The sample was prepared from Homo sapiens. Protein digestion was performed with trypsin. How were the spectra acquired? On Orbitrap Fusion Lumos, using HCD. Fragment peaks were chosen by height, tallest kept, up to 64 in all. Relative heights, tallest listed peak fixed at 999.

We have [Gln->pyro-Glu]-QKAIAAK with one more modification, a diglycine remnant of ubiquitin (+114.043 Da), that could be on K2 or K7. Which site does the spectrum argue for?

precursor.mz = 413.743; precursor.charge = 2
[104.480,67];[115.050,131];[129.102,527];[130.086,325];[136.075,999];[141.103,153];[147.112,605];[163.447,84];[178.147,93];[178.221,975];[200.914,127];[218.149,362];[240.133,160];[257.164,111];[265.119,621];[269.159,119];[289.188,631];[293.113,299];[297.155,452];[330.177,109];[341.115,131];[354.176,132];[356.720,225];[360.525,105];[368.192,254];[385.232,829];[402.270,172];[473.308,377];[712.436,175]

The ion evidence from y1 at 147.112, y3 at 289.188 and y5 at 473.308 matches a modified K2 and not a modification on K7. The position is K2, as in [Gln->pyro-Glu]-QK[GG]AIAAK.

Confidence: 99%
Matched peaks:
129.102 y1-18
130.086 y1-17
147.112 y1
218.149 y2
289.188 y3
354.176 b2
402.270 y4
473.308 y5